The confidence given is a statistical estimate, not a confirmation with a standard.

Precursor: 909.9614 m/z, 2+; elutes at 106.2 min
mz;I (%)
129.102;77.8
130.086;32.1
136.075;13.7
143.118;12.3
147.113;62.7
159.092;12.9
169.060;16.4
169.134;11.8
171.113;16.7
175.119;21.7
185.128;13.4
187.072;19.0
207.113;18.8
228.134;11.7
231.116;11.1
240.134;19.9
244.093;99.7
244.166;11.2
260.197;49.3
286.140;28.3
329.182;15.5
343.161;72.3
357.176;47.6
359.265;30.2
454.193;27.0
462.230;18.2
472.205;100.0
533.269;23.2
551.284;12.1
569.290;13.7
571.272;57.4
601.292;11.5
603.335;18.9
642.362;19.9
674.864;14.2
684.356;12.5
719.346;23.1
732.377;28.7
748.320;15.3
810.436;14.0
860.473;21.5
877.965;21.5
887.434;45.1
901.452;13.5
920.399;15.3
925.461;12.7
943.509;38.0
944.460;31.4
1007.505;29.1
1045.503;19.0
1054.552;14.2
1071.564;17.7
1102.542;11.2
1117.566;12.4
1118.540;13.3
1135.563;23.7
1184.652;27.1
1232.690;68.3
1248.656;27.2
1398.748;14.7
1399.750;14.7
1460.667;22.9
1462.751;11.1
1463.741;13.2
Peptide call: (+42.01)-SGGLDVLQM(+15.99)KEEDVLK [very high]
Mods: acetylation on the N-terminus and oxidation on M9
Calculated monoisotopic mass: 1817.9081 Da
Share of listed intensity explained: 68%
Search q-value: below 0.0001
From protein: Small ribosomal subunit protein uS2 (rpsa, K7DWA9)
Protein positions: 2-17
Protein's organism: Dicentrarchus labrax
Observed mass: 1817.908 Da
Order not shown by the fragments: S1-G2, E12-D13
Ions assigned: 129.102 y1-H2O | 130.086 y1-NH3 | 143.118 internal GL-CO | 147.113 y1 | 169.060 b2-H2O | 171.113 internal GL | 187.072 b2 | 228.134 internal GGL | 244.093 b3 | 260.197 y2 | 286.140 internal GLD | 329.182 a4 | 343.161 internal GGLD | 357.176 b4 | 359.265 y3 | 454.193 b5-H2O | 472.205 b5 | 571.272 b6 | 603.335 y5 | 684.356 b7 | 732.377 y6 | 860.473 y7 | 877.965 prec-CH4SO^2 | 901.452 prec-NH3^2 | 943.509 y8-CH4SO | 1007.505 y8 | 1071.564 y9-CH4SO | 1117.566 y9-H2O | 1118.540 y9-NH3 | 1135.563 y9 | 1184.652 y10-CH4SO | 1248.656 y10 | 1398.748 y12-CH4SO | 1399.750 y12-CH4SO isotope | 1460.667 b13 | 1462.751 y12

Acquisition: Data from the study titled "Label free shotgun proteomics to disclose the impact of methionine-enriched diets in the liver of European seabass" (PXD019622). Organism(s): Dicentrarchus labrax. The sample: material: liver; time: 85 days of feeding. Protein digestion was performed with trypsin. Which instrument? Q Exactive.